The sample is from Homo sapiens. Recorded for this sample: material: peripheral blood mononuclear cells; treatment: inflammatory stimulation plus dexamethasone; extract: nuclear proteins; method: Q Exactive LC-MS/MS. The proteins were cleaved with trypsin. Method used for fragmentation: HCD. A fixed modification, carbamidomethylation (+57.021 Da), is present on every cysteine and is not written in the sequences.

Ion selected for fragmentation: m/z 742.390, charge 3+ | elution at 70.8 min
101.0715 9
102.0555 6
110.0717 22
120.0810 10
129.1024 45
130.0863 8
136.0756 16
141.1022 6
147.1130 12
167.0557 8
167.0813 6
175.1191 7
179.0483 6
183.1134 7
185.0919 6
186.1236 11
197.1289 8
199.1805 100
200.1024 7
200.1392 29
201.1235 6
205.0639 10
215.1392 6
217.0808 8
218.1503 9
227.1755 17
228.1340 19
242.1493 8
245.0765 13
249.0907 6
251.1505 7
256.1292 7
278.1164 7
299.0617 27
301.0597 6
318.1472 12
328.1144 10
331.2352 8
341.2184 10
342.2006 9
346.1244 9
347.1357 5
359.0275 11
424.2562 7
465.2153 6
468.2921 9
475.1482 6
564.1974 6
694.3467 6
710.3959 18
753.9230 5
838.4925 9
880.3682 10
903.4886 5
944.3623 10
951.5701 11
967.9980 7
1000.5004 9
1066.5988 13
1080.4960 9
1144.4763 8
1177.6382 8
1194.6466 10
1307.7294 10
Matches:
1. IIDETM(ox)AQLQDLKNQHLAK - 99%
Formula: C95H161N27O32S
Theoretical neutral mass: 2224.1522 Da
Explained intensity: 53%
Protein match: Structural maintenance of chromosomes protein 1A (SMC1A, Q14683)
Position in protein: 862-880
Measured neutral mass: 2224.148 Da
Order taken from the database: E4-M6, A7-Q8, N14-Q15
Peaks accounted for: 101.0715: immonium Q, 102.0555: immonium E, 110.0717: immonium H, 129.1024: y(1)-H2O, 130.0863: y(1)-NH3, 147.1130: y(1), 199.1805: a(2), 200.1392: y(2)-H2O, 201.1235: y(2)-NH3, 218.1503: y(2), 227.1755: b(2), 328.1144: int DET-H2O, 331.2352: y(3), 342.2006: b(3), 346.1244: int DET, 347.1357: int M(ox)AQ, 468.2921: y(4), 710.3959: y(6), 753.9230: y(13) 2+, 838.4925: y(7), 951.5701: y(8), 1066.5988: y(9), 1177.6382: y(10)-NH3, 1194.6466: y(10), 1307.7294: y(11)